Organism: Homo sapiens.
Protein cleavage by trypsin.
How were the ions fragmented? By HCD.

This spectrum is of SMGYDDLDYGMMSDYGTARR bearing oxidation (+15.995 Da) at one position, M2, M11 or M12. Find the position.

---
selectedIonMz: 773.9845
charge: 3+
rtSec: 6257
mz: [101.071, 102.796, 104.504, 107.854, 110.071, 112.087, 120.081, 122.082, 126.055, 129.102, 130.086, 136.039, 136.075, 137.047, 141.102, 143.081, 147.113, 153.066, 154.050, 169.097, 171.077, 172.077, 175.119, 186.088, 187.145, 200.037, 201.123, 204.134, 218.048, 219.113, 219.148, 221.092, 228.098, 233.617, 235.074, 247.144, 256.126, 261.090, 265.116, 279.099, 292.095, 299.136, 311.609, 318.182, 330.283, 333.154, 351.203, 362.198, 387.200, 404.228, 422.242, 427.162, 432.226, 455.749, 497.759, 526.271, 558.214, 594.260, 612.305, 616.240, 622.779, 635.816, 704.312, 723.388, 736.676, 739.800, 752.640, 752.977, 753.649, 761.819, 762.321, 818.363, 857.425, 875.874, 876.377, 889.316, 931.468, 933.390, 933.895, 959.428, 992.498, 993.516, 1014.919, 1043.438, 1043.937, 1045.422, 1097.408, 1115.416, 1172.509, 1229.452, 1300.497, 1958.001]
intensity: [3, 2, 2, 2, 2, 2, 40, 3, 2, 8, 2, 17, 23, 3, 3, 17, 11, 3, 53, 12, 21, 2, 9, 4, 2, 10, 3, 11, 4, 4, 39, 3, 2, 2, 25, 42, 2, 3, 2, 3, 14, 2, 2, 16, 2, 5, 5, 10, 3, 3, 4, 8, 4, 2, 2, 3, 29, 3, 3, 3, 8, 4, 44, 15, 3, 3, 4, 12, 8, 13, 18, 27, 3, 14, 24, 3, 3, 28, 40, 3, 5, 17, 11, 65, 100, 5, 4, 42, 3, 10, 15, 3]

The location is M2: SM[+15.9949]GYDDLDYGMMSDYGTARR. y12^2+ at 704.312, y16^2+ at 933.390 and y18^2+ at 1043.438 will fit M2 but will not fit M11. Ion(s) y12^2+ at 704.312, y16^2+ at 933.390 and y18^2+ at 1043.438: match for M2, no match for M12.

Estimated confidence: 0.99
Explained peaks:
112.087	Imm-R-NH3
136.075	Imm-Y
171.077	b2-CH4SO
175.119	y1
228.098	b3-CH4SO
235.074	b2
292.095	b3
362.198	y6^2+
594.260	y10^2+
622.779	y11^2+
704.312	y12^2+
723.388	y6
761.819	y13^2+
762.321	y13^2+ M+1
818.363	y14^2+
875.874	y15^2+
876.377	y15^2+ M+1
933.390	y16^2+
933.895	y16^2+ M+1
1014.919	y17^2+
1043.438	y18^2+
1043.937	y18^2+ M+1